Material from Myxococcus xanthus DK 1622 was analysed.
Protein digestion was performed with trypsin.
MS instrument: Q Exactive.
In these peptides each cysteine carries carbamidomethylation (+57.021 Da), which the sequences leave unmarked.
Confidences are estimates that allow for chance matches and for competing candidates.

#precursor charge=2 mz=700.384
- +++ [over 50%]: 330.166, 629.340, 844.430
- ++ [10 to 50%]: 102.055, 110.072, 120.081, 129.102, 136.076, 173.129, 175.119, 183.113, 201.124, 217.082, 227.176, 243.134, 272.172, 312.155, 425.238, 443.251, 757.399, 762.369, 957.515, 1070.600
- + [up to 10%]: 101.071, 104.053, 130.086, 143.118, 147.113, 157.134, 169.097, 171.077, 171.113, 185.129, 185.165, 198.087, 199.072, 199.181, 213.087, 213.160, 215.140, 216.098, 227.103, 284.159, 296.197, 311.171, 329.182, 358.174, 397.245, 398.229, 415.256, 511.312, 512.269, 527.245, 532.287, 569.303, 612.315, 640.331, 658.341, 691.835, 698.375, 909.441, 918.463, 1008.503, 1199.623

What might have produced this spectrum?
LSELLSGAPPYPR, 0.99

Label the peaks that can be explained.
175.119 y(1), 272.172 y(2), 532.287 y(4), 629.340 y(5), 757.399 y(7), 844.430 y(8), 957.515 y(9), 1070.600 y(10), 201.124 b(2), 330.166 b(3), 443.251 b(4), 612.315 y(5)-NH3, 183.113 b(2)-H2O, 312.155 b(3)-H2O, 425.238 b(4)-H2O, 173.129 a(2), 415.256 a(4), 169.097 int(AP), 198.087 int(SGA-H2O), 199.072 int(SE-H2O), 199.181 int(LL-CO), 215.140 int(EL-CO), 216.098 int(SGA), 217.082 int(SE), 227.176 int(LL), 243.134 int(EL), 329.182 int(LSGA), 358.174 int(PPY), 102.055 imm E, 136.076 imm Y

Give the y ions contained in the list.
y1, y2, y4, y5, y7, y8, y9 and y10.